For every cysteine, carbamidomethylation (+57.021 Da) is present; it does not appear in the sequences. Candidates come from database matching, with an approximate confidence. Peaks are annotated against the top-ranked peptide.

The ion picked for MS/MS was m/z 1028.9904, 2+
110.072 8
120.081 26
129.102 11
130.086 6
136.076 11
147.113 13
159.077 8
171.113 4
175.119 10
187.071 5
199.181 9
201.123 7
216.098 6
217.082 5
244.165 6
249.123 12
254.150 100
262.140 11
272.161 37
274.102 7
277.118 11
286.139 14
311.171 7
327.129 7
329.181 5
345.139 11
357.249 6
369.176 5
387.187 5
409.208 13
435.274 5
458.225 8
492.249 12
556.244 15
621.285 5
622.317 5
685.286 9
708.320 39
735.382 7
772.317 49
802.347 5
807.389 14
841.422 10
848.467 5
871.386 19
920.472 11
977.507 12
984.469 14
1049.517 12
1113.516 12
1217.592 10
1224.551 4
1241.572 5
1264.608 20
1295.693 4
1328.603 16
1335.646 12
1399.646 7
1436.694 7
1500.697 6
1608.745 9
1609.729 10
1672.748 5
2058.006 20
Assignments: 147.113: y(1) +K, 262.140: y(2) +D, 409.208: y(3) +F, 556.244: y(4) +M[Oxidation], 685.286: y(5) +E, 772.317: y(6) +S, 871.386: y(7) +V, 984.469: y(8) +L, 1113.516: y(9) +E, 1241.572: y(10) +Q, 621.285: y(10)^2, 1328.603: y(11) +S, 1399.646: y(12) +A, 1500.697: y(13) +T, 1672.748: y(15) +GD, 159.077: b(2) +AS, 272.161: b(3) +I, 129.102: y(1)-18, 130.086: y(1)-17, 492.249: y(4)-64, 708.320: y(6)-64, 807.389: y(7)-64, 920.472: y(8)-64, 1049.517: y(9)-64, 1224.551: y(10)-17, 1264.608: y(11)-64, 1335.646: y(12)-64, 1436.694: y(13)-64, 1608.745: y(15)-64, 254.150: b(3)-18, 244.165: a(3), 171.113: internal-IG, 201.123: internal-SI, 216.098: internal-SQ, 217.082: internal-DT, 274.102: internal-GDT, 286.139: internal-IGD, 327.129: internal-SQE-18, 345.139: internal-SQE, 387.187: internal-IGDT, 458.225: internal-SQEL, 120.081: Imm-F
Candidate peptides: {"ASIIGDTASQELVSEM[Oxidation]FDK": 0.99}
Chemical formula: C87H141N21O34S | Calculated mass: 2055.9671 Da | Measured neutral mass: 2055.966 Da | Residues the ladder does not order: A1-S2, G5-D6

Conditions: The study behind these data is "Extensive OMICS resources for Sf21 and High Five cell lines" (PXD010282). Organisms in this study: Spodoptera frugiperda and Trichoplusia ni. Sample details: strain: Sf21; material: cells; extract: tryptic peptides, high pH reversed-phase prefractionated; method: MaxQuant Andromeda peak list, HCD FTMS. Protease used: trypsin. Where isotope peaks gave a fragment's charge, it was converted to its singly charged m/z.